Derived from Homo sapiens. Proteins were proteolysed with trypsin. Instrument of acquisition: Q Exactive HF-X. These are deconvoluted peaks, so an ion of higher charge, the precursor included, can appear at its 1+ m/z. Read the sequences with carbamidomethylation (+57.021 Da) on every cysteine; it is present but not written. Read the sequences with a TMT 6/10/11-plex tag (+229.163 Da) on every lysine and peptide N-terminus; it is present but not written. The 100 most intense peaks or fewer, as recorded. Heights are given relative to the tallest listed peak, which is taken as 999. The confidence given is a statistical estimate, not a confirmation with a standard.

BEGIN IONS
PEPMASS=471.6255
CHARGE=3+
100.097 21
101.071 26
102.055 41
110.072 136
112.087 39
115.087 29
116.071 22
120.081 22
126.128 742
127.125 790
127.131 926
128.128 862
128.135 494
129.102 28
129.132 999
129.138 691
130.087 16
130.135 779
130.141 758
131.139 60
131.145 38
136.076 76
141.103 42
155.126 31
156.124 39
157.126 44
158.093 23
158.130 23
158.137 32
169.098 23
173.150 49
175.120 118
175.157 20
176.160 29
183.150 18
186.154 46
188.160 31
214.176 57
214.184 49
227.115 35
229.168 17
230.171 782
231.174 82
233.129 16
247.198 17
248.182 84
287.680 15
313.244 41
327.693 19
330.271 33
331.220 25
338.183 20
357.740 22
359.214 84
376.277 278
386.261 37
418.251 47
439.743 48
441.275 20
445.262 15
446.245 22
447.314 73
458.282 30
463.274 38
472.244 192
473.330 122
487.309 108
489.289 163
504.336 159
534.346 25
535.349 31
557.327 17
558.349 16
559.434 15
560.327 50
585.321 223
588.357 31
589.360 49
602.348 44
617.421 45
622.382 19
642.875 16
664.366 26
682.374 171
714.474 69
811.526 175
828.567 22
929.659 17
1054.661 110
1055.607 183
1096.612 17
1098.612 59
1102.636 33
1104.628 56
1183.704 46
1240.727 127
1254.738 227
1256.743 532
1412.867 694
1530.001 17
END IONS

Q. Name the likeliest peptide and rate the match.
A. ESRPPLQK
Chance of being right: 0.99
Close rivals: none found

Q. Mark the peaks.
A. {"101.071": "Imm-Q", "102.055": "Imm-E", "112.087": "Imm-R-NH3", "126.128": "tag reporter", "127.125": "tag reporter", "127.131": "tag reporter", "128.128": "tag reporter", "128.135": "tag reporter", "129.132": "tag reporter", "129.138": "tag reporter", "130.135": "tag reporter", "130.141": "tag reporter", "131.139": "tag reporter", "131.145": "tag reporter", "230.171": "cleaved tag", "231.174": "cleaved tag iso1", "331.220": "a1", "357.740": "y4 2+", "359.214": "b1", "376.277": "y1", "418.251": "a2", "446.245": "b2", "487.309": "y2-NH3", "504.336": "y2", "585.321": "b3-NH3", "602.348": "b3", "617.421": "y3", "682.374": "b4-NH3", "714.474": "y4", "811.526": "y5", "1054.661": "y7", "1412.867": "prec"}

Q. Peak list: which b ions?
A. b1, b2 and b3.

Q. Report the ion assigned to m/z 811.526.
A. Peak m/z 811.526 -> y5: the last 5 residues (PPLQK), charge 1+.